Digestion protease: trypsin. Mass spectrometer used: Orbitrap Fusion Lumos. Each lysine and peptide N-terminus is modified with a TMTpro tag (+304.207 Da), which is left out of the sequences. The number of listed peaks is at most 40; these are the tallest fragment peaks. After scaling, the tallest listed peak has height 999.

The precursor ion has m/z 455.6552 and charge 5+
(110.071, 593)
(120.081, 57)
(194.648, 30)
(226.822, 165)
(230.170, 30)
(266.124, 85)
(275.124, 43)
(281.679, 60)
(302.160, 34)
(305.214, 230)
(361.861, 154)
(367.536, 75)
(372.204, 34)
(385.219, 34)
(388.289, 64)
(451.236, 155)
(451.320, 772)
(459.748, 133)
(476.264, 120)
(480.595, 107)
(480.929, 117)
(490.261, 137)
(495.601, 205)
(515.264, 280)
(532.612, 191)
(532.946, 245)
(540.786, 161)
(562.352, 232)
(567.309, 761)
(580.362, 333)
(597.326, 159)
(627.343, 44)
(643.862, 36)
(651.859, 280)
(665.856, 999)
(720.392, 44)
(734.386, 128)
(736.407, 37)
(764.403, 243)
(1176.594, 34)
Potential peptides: {"FDLRDELHHQVEK": "99%"}
Modifications: only the fixed ones
Explained intensity: 68%
Cleavages seen: 9 of 12
Residues the ladder does not order: F1-D2, L3-D5
Fragment ions: 110.071 (imm(H)) | 120.081 (imm(F)) | 266.124 (int. HQ) | 275.124 (int. HH) | 281.679 (y2-H2O 2+) | 305.214 (whole tag) | 385.219 (int. DLR) | 451.320 (y1) | 476.264 (b5 2+) | 532.612 (b10 3+) | 532.946 (b10 3+ isotope) | 540.786 (b6 2+) | 562.352 (y2-H2O) | 567.309 (b2) | 580.362 (y2) | 597.326 (b7 2+) | 665.856 (b8 2+) | 734.386 (b9 2+)